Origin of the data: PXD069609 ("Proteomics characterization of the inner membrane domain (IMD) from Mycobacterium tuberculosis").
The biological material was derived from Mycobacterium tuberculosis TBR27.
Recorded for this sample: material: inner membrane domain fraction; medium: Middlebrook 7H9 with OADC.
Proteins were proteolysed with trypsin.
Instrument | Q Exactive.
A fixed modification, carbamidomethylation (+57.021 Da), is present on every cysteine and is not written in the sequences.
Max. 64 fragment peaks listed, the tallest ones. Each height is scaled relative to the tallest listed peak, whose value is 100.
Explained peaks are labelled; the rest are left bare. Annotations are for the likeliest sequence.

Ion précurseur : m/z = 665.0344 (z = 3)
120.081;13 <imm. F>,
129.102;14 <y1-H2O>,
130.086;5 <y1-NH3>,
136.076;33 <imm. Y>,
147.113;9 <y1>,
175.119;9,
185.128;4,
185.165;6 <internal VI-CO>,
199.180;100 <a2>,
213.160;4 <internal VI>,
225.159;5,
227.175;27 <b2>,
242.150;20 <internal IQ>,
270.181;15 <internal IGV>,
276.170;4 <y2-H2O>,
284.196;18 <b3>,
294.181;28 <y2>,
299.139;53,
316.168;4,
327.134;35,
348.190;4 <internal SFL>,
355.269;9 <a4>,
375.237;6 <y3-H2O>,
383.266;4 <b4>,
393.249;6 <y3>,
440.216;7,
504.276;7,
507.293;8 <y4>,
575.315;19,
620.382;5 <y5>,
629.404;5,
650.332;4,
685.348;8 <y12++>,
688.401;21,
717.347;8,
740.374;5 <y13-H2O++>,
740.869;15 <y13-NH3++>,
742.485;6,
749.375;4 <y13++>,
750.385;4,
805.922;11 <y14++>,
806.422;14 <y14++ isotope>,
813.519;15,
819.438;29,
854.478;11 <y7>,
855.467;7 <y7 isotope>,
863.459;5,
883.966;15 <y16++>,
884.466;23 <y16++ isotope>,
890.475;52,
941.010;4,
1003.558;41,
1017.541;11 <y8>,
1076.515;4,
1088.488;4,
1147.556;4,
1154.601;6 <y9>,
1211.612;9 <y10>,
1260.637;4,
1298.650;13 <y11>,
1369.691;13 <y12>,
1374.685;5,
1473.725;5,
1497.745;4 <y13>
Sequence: IIGVIQASGHYSFLNVFK
Assignment confidence: 99%
Monoisotopic mass: 1992.0833 Da
Intensity explained: 58%
Backbone bonds with an ion: 15 of 17
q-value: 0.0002
Protein match: Decaprenylphosphoryl-beta-D-ribose oxidase (dprE1, P9WJF1)
Location: 350-367
Protein's organism: Mycobacterium tuberculosis
Observed mass: 1992.081 Da
Stretches of unproven order: S12-F13